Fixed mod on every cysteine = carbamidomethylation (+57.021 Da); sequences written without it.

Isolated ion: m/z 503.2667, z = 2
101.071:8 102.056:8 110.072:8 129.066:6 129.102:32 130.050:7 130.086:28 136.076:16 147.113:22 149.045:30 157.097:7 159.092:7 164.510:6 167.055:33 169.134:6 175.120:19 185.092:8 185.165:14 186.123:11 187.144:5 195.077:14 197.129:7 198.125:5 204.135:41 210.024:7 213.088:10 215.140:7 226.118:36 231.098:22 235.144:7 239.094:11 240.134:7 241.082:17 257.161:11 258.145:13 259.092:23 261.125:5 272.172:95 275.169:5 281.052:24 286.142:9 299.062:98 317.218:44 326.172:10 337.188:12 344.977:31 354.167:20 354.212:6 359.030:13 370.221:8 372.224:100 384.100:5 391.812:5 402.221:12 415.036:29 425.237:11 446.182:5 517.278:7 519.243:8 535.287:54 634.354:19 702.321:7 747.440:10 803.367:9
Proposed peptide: EEIVYPQK
Confidence: very high
Mods: none
Bonds covered: 6 of 7
Order not shown by the fragments: none
Fragment assignments: imm Q = 101.071, a1 = 102.056, y1-H2O = 129.102, y1-NH3 = 130.086, imm Y = 136.076, y1 = 147.113, a2 = 231.098, b2-H2O = 241.082, y2-H2O = 257.161, y2-NH3 = 258.145, b2 = 259.092, y2 = 275.169, b3-H2O = 354.167, y3-H2O = 354.212, y3 = 372.224, y4-H2O = 517.278, y4 = 535.287, y5 = 634.354, y6 = 747.440

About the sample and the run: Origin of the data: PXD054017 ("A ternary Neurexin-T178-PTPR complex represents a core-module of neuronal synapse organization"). Species in the dataset: Mus musculus and Rattus norvegicus. For digestion, trypsin was used.